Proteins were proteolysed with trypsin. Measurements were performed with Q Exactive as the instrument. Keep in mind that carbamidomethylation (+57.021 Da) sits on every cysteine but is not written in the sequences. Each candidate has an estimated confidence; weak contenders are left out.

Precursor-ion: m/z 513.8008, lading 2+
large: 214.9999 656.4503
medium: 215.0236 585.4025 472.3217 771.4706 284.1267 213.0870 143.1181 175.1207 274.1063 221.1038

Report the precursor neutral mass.
Neutral mass: 1025.587 Da; formula: (m/z − 1.00728) × 2.

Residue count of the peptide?
The peptide is 10 residues long.

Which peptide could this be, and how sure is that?
1. GTPDAIVVVR | confident, 99%

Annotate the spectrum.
{"175.1207": "y1", "213.0870": "internal-PD", "472.3217": "y4", "585.4025": "y5", "656.4503": "y6", "771.4706": "y7"}